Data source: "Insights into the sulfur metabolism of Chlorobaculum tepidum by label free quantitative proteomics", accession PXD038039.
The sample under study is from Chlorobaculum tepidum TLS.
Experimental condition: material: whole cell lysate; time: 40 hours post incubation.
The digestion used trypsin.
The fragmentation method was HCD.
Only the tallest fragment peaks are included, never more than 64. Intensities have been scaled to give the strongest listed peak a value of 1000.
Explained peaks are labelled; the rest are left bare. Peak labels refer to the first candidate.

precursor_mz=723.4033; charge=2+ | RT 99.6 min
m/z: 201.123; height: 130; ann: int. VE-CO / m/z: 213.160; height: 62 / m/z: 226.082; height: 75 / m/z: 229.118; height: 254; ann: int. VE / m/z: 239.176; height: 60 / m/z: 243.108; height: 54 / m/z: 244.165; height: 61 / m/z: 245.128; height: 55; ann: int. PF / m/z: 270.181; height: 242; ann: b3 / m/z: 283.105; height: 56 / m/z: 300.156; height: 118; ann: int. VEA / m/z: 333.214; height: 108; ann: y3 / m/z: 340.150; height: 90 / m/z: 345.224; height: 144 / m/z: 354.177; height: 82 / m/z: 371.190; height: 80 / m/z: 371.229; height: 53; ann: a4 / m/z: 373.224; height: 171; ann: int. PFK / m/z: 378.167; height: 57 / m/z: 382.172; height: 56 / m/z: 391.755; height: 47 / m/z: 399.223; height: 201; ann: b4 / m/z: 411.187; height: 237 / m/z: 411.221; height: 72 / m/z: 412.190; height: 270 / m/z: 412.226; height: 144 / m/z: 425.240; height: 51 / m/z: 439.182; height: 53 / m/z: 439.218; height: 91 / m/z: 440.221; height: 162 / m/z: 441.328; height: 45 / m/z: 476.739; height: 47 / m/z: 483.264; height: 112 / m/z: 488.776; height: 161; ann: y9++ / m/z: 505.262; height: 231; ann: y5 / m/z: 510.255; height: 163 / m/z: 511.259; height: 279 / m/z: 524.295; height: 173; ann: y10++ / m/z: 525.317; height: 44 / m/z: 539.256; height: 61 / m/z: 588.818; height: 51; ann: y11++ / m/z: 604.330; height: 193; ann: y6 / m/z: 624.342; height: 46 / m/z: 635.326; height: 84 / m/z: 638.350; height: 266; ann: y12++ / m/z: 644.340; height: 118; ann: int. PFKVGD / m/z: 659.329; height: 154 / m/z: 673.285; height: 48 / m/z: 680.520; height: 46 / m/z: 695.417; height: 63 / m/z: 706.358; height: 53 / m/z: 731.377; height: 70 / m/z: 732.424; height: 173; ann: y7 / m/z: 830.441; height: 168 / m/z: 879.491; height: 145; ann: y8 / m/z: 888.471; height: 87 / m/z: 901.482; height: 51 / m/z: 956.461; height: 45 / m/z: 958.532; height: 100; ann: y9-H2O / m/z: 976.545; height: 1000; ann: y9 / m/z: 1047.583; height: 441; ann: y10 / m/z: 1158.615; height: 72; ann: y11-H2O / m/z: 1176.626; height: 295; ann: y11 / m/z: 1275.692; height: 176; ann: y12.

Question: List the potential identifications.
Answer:
* AVVEAPFKVGDSVK 99%

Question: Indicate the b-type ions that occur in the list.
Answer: b3 and b4.

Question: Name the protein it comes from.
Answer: Transcription termination/antitermination protein NusG (nusG, Q8KG20), residues 130 to 143.

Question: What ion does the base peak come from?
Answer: The peak at m/z 976.545 belongs to y9, i.e. the last 9 residues (PFKVGDSVK), charge 1+.

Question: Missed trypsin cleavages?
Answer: 1 missed: after K8.